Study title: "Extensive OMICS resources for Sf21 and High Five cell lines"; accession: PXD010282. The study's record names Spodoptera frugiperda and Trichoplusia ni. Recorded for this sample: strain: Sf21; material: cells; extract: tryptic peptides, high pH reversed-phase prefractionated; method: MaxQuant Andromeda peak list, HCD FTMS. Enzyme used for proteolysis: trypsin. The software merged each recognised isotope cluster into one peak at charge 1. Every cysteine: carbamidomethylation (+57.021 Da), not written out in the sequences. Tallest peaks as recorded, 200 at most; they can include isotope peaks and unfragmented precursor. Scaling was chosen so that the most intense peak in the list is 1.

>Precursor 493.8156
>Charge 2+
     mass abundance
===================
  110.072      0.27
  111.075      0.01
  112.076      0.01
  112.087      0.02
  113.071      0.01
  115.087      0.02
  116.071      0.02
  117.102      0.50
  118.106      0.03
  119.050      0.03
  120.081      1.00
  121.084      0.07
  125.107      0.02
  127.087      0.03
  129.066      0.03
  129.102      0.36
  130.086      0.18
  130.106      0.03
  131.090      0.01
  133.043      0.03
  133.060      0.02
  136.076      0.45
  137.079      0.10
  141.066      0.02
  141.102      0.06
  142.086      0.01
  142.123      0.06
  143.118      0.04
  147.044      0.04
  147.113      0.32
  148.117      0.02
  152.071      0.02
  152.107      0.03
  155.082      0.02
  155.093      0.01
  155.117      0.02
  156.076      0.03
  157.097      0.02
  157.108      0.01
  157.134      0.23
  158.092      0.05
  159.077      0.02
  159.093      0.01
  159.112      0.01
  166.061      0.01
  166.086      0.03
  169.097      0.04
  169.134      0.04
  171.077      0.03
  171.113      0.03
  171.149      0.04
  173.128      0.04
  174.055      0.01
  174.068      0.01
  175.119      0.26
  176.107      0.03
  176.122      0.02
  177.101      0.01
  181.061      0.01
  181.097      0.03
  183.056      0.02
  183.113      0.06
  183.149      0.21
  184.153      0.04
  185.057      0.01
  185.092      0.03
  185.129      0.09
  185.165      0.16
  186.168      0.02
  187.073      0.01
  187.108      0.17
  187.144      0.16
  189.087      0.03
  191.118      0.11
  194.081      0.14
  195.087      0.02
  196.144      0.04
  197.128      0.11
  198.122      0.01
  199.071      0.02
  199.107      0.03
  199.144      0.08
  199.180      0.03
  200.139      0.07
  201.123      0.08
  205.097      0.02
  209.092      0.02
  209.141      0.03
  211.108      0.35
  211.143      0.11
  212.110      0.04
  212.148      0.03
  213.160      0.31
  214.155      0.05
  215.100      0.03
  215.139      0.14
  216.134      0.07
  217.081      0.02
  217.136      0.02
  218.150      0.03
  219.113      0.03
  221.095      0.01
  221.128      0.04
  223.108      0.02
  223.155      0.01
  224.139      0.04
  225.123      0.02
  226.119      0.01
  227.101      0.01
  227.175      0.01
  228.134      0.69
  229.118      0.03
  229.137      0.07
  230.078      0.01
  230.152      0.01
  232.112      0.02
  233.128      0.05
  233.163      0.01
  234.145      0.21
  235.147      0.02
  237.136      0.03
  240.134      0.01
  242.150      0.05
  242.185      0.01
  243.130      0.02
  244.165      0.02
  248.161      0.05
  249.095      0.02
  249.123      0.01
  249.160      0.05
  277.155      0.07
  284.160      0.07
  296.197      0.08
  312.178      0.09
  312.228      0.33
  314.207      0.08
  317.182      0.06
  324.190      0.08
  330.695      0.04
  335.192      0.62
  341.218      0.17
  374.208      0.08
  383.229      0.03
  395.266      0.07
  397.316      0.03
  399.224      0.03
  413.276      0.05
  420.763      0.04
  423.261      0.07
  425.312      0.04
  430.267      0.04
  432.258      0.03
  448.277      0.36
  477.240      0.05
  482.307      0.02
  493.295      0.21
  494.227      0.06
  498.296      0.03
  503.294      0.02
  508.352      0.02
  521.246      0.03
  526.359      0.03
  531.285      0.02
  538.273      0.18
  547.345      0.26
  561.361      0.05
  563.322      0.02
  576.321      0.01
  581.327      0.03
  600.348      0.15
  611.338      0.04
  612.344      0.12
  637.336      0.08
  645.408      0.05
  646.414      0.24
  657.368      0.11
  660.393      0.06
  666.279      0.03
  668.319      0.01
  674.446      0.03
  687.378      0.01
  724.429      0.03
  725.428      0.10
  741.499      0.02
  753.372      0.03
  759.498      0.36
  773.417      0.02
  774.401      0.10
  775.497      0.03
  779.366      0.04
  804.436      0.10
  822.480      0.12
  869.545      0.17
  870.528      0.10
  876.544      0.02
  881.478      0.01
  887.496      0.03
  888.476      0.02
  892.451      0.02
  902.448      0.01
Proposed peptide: VQLVVITSK
Conf.: very strong
Other candidates: none found
Modified residues: none
Molecular formula: C45H83N11O13
Mass error: -0.5 ppm
Share of listed intensity explained: 36%
Bond coverage: 7 of 8
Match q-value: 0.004
Observed mass: 985.617 Da
Termini: one end was not made by the enzyme
Stretches of unproven order: V1-Q2
Annotation:
m/z 129.102: y1-H2O
m/z 130.086: y1-NH3
m/z 130.106: y1-H2O M+1
m/z 131.090: y1-NH3 M+1
m/z 147.113: y1
m/z 148.117: y1 M+1
m/z 200.139: a2
m/z 211.108: b2-NH3
m/z 212.110: b2-NH3 M+1
m/z 216.134: y2-H2O
m/z 217.136: y2-H2O M+1
m/z 228.134: b2
m/z 229.137: b2 M+1
m/z 234.145: y2
m/z 235.147: y2 M+1
m/z 296.197: VIT-H2O internal
m/z 312.228: LVV internal
m/z 314.207: VIT internal
m/z 317.182: y3-H2O
m/z 324.190: b3-NH3
m/z 335.192: y3
m/z 341.218: b3
m/z 413.276: VVIT internal
m/z 423.261: b4-NH3
m/z 425.312: LVVI internal
m/z 430.267: y4-H2O
m/z 448.277: y4
m/z 547.345: y5
m/z 646.414: y6
m/z 759.498: y7
m/z 869.545: y8-H2O
m/z 870.528: y8-NH3